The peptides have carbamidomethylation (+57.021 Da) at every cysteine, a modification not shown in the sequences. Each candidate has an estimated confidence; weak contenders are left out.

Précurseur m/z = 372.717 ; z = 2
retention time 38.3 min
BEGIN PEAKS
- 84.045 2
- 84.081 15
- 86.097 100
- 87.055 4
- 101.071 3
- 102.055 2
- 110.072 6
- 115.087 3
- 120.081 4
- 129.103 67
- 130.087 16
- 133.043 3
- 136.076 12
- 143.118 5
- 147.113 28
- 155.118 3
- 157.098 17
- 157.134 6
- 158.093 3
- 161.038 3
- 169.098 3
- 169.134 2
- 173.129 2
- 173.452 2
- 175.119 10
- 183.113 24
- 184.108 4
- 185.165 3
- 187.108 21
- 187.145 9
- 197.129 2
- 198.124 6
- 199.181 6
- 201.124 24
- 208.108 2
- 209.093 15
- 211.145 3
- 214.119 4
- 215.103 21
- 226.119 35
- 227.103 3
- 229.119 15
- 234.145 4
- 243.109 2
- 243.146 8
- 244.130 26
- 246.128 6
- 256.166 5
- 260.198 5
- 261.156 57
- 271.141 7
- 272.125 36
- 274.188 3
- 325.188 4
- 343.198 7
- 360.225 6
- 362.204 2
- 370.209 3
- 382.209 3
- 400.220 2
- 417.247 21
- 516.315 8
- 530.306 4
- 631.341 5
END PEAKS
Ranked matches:
  LDVGVNK [0.99]
PTMs: none | Theoretical neutral mass: 743.4178 Da | Matched intensity: 70% | Protein match: Uncharacterized protein (HMPREF0397_0731, D5RBZ6) | Organism: Fusobacterium nucleatum
Ions assigned:
86.097,imm. L/I
129.103,y1-H2O
261.156,y2
272.125,DVG internal
147.113,y1
244.130,y2-NH3
201.124,a2
417.247,y4
215.103,DV internal
187.108,DV-CO internal
157.098,VG internal
130.087,y1-NH3
84.081,imm. K-NH3
229.119,b2
516.315,y5
243.146,y2-H2O
343.198,y3-NH3
271.141,GVN internal
360.225,y3
256.166,VGV internal
631.341,y6
214.119,VN internal
87.055,imm. N
370.209,VGVN internal
400.220,y4-NH3

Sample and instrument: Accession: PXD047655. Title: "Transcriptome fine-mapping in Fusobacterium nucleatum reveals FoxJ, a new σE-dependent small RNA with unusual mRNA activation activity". The material is from Fusobacterium nucleatum subsp. nucleatum ATCC 23726. The peptides result from digestion with trypsin. Peptides were fragmented with HCD and the spectra were recorded on Orbitrap Fusion.